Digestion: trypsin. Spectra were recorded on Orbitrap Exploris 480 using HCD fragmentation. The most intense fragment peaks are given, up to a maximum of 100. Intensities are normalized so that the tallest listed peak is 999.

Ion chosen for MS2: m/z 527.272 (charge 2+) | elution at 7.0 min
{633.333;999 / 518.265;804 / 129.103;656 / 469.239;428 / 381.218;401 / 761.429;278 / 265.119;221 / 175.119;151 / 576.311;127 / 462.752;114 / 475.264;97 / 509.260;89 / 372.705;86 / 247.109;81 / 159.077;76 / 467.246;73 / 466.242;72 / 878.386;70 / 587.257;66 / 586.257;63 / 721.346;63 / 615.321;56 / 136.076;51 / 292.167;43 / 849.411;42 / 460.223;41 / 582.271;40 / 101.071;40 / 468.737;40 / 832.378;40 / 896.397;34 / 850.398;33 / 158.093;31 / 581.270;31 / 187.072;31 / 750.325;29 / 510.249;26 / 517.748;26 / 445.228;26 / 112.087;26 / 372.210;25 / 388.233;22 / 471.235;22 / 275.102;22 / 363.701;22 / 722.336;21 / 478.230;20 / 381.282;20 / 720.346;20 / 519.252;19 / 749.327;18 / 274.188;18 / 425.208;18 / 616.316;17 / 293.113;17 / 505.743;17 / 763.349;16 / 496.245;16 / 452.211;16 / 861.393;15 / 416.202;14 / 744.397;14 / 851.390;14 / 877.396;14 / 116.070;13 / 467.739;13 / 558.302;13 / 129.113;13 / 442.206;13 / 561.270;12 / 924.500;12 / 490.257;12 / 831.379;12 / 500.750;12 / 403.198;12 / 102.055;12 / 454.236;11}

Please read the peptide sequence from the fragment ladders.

Precursor (2+) at m/z 527.272: neutral mass 1052.529 Da.

Here is the y series, read from the C-terminus and starting from water plus a proton (19.018):
y1 175.119: +156.101 = R
y2 274.188: +99.069 = V
y3 388.233: +114.045 = N
y4 475.264: +87.031 = S
y5 576.311: +101.047 = T
y6 633.333: +57.022 = G
y7 761.429: +128.096 = K
y8 924.500: +163.071 = Y
Step from the last y ion to MH+: 129.04 = E

b series, read from the N-terminus, starting from a proton (1.007):
b2 293.113: +292.106 = possibly E + Y (order not shown)
b4 478.230: +185.117 = possibly G + K (order not shown)

For the matched peptide, EYKGTSNVR, the calculated mass is 1052.525 Da.

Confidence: very high, 99%
What each peak is: y6 633.333; precursor-H2O^2+ 518.265; y7^2+ 381.218; y7 761.429; a2 265.119; y1 175.119; y5 576.311; y8^2+ 462.752; y4 475.264; y7-NH3^2+ 372.705; int. GT 159.077; y6-H2O 615.321; Imm-Y 136.076; int. YK 292.167; b4-H2O 460.223; y1-NH3 158.093; Imm-R-NH3 112.087; y7-H2O^2+ 372.210; y3 388.233; b2-H2O 275.102; b4 478.230; y2 274.188; b2 293.113; y7-NH3 744.397; y5-H2O 558.302; Imm-R 129.113; b5-H2O 561.270; y8 924.500; b3-H2O 403.198; a1 102.055; y8-NH3^2+ 454.236
Probable second peptide in the scan: DAQRDYQR (2+, m/z 526.25): b2 187.072; y3 466.242; b4 471.235; y4 581.270; b5 586.257; b6 749.327